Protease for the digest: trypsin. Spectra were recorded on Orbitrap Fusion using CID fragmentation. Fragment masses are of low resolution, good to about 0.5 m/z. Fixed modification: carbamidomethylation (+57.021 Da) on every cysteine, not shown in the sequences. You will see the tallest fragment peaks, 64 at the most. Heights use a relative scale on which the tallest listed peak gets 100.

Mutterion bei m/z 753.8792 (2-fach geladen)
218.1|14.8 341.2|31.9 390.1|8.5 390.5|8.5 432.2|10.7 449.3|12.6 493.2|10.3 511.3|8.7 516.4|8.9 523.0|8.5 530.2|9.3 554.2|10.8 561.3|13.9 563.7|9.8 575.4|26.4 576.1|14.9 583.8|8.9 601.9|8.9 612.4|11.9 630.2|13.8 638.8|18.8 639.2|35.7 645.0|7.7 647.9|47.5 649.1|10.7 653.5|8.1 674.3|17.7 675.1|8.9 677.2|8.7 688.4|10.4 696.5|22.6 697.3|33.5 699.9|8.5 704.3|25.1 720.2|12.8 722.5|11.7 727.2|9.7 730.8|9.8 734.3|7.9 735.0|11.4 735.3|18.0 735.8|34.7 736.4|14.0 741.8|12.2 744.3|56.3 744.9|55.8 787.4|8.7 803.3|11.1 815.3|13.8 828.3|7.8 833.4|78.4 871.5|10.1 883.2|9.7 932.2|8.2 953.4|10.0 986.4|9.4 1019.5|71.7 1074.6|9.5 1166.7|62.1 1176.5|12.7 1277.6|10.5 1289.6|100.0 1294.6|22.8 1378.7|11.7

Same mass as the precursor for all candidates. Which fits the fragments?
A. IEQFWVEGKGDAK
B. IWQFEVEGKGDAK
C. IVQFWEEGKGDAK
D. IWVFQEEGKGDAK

The answer is C.

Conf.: very strong
Peak assignments:
| m/z | ion |
|---|---|
| 218.1 | y(2) |
| 390.1 | y(4) |
| 575.4 | y(6) |
| 704.3 | y(7) |
| 833.4 | y(8) |
| 1019.5 | y(9) |
| 1166.7 | y(10) |
| 583.8 | y(10)++ |
| 1294.6 | y(11) |
| 647.9 | y(11)++ |
| 697.3 | y(12)++ |
| 341.2 | b(3) |
| 674.3 | b(5) |
| 1289.6 | b(11) |
| 815.3 | y(8)-H2O |
| 744.9 | precursor-H2O++ |